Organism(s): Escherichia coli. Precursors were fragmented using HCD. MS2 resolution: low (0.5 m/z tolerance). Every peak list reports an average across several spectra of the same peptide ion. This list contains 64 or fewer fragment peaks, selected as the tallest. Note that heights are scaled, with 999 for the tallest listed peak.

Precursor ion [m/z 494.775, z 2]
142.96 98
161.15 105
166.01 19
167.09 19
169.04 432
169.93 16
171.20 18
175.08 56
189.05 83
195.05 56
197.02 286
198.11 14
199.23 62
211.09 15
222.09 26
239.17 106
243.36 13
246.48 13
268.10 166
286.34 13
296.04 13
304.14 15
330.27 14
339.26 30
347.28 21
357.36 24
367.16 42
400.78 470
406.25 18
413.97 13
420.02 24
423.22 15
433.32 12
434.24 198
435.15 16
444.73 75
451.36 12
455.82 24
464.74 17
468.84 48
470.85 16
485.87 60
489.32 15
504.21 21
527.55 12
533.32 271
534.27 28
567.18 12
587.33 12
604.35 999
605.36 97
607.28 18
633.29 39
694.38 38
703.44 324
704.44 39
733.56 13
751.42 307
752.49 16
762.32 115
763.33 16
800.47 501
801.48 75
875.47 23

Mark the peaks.
175.08 [y_1], 347.28 [y_3], 434.24 [y_4], 533.32 [y_5], 604.35 [y_6], 703.44 [y_7], 800.47 [y_8], 400.78 [y_8++], 189.05 [b_2], 268.10 [b_3-H2O], 367.16 [b_4-H2O], 161.15 [a_2], 357.36 [a_4], 485.87 [parent-H2O++], 435.15 [y_4 13C], 534.27 [y_5 13C], 605.36 [y_6 13C], 704.44 [y_7 13C], 801.48 [y_8 13C]

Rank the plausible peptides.
STPVAVSTAR, 0.99

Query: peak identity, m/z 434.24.
It is y_4 at m/z 434.24: the last 4 residues (STAR), charge 1+.

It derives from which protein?
Multidrug export protein EmrA (emrA, P27303), residues 361 to 370.